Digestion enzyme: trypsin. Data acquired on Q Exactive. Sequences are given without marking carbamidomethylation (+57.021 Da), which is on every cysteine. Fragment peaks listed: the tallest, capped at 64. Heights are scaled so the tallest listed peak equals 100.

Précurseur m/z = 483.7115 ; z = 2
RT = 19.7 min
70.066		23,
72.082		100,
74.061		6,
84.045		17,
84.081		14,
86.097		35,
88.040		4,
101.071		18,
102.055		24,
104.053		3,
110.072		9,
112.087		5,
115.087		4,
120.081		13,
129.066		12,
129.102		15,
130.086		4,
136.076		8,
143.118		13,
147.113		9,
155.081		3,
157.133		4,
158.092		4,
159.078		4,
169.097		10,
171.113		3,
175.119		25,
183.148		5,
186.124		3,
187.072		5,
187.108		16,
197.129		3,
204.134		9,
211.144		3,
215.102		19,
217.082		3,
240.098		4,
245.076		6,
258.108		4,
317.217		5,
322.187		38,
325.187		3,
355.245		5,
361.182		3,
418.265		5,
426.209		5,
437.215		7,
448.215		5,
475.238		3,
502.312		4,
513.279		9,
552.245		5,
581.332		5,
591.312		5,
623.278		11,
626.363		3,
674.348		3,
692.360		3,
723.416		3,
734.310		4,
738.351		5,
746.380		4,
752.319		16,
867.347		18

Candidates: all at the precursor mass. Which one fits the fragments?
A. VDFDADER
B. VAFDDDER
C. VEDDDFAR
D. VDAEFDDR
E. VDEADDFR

E, VDEADDFR.

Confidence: confident, 99%
Identified fragments: y1 = 175.12, y2 = 322.19, y3 = 437.22, y4 = 552.25, y5 = 623.28, y6 = 752.32, y7 = 867.35, b2 = 215.10, y1-NH3 = 158.09, y6-H2O = 734.31, a2 = 187.11, internal AD-CO = 159.08, internal AD = 187.07, internal DE-CO = 217.08, internal DE = 245.08, imm(V) = 72.08, imm(E-H2O) = 84.05, imm(D) = 88.04, imm(E) = 102.06, imm(R-NH3) = 112.09, imm(F) = 120.08